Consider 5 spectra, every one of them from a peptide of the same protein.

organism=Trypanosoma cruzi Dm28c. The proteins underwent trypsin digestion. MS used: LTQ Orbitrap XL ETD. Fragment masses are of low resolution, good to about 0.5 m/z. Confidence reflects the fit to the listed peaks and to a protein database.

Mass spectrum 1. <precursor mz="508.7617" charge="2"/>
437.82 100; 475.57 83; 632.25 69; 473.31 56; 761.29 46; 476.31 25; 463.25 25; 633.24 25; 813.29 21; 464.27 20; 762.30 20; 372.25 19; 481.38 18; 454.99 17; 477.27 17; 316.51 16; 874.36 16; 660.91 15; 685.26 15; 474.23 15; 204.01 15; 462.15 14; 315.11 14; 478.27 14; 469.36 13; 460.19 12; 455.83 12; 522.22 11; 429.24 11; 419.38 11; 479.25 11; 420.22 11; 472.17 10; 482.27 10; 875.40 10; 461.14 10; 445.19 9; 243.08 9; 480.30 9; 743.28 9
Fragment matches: y(2)+ (204.01), y(5)+ (632.25), y(6)+ (761.29), y(7)+ (874.36), y(7)++ (437.82), y(8)++ (473.31), b(5)+ (522.22), b(6)+ (685.26), b(7)+ (813.29), y(3)-NH3+ (315.11), y(6)-H2O+ (743.28), y(5)+ 13C (633.24), y(6)+ 13C (762.30), y(7)+ 13C (875.40)
Candidate sequences:
#1 AALEHYQGK - almost certain

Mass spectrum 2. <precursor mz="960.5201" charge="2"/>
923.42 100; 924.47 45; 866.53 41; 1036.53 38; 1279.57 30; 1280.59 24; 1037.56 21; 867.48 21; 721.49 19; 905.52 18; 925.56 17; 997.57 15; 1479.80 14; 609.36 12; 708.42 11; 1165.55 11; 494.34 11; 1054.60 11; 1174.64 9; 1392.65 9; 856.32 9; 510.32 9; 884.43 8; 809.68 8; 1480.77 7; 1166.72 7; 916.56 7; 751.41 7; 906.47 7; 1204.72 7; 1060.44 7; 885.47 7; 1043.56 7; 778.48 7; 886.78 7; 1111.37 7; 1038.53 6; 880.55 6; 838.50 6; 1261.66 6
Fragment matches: y(4)+ (494.34), y(5)+ (609.36), y(6)+ (708.42), y(7)+ (809.68), y(8)+ (866.53), y(9)+ (923.42), y(10)+ (1036.53), y(11)+ (1165.55), y(12)+ (1279.57), y(13)+ (1392.65), y(14)+ (1479.80), b(8)+ (884.43), b(9)+ (997.57), b(10)+ (1054.60), b(11)+ (1111.37), y(9)-H2O+ (905.52), y(12)-H2O+ (1261.66), b(5)-H2O+ (510.32), a(8)+ (856.32), y(9)+ 13C (924.47), y(11)+ 13C (1166.72), y(12)+ 13C (1280.59), y(14)+ 13C (1480.77)
Candidate sequences:
#1 VLDLSINEIGGTVDFLSK - almost certain

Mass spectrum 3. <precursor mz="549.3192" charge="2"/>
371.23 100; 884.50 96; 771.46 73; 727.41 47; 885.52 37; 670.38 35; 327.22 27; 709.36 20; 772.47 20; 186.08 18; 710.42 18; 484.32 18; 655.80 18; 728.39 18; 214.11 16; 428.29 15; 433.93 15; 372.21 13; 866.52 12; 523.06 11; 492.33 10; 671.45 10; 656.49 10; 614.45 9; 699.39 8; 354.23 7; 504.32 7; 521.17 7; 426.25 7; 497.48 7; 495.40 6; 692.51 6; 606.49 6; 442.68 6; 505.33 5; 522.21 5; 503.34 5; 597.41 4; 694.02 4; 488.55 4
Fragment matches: y(3)+ (371.23), y(4)+ (484.32), y(6)+ (670.38), y(7)+ (771.46), y(8)+ (884.50), y(8)++ (442.68), y(9)++ (492.33), b(2)+ (214.11), b(3)+ (327.22), b(4)+ (428.29), b(6)+ (614.45), b(7)+ (727.41), y(3)-NH3+ (354.23), y(8)-H2O+ (866.52), y(8)-H2O++ (433.93), b(6)-NH3+ (597.41), b(7)-H2O+ (709.36), a(2)+ (186.08), a(7)+ (699.39), y(3)+ 13C (372.21), y(6)+ 13C (671.45), b(7)+ 13C (728.39), y(7)+ 13C (772.47), y(8)+ 13C (885.52)
Candidate sequences:
#1 NVLTEGIPVR - almost certain

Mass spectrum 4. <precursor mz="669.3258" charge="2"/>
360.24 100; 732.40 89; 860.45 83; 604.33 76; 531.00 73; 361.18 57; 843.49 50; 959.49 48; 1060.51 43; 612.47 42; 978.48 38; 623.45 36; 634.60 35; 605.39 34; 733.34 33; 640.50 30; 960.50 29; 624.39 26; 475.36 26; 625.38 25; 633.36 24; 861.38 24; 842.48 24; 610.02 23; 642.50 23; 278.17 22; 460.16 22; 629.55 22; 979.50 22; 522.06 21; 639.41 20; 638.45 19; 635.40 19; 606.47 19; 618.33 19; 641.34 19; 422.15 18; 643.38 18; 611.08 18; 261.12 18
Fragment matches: y(3)+ (360.24), y(4)+ (475.36), y(5)+ (604.33), y(6)+ (732.40), y(7)+ (860.45), y(8)+ (959.49), y(9)+ (1060.51), y(9)++ (531.00), y(10)++ (612.47), b(2)+ (278.17), b(8)+ (978.48), y(7)-H2O+ (842.48), b(2)-NH3+ (261.12), b(4)-H2O+ (460.16), y(5)+ 13C (605.39), y(6)+ 13C (733.34), y(7)+ 13C (861.38), b(8)+ 13C (979.50)
Candidate sequences:
#1 NYTVQKEDQGR - almost certain

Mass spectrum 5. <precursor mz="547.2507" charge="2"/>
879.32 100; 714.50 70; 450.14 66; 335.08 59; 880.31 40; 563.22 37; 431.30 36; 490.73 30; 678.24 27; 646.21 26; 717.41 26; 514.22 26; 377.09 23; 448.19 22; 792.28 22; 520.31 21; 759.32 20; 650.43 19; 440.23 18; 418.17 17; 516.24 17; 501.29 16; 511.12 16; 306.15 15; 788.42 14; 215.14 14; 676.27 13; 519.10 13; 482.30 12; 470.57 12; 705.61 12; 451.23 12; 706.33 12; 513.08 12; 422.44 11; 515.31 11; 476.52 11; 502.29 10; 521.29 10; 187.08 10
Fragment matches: y(2)+ (335.08), y(3)+ (450.14), y(4)+ (563.22), y(5)+ (678.24), y(6)+ (792.28), y(7)+ (879.32), y(7)++ (440.23), y(8)++ (490.73), b(2)+ (215.14), b(7)+ (759.32), y(7)-H2O++ (431.30), b(5)-NH3+ (514.22), a(2)+ (187.08), y(3)+ 13C (451.23), b(5)-NH3+ 13C (515.31), y(7)+ 13C (880.31)
Candidate sequences:
#1 LTSNDIDC[Carbamidomethyl]R - almost certain

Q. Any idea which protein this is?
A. Uncharacterized protein (TCDM_02643, V5BQQ6).

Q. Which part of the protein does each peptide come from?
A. VLDLSINEIGGTVDFLSK (64-81), AALEHYQGK (193-201), NVLTEGIPVR (253-262), LTSNDIDCR (504-512), NYTVQKEDQGR (789-799).

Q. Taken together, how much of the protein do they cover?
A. In residues: 57 of 914, or 6%.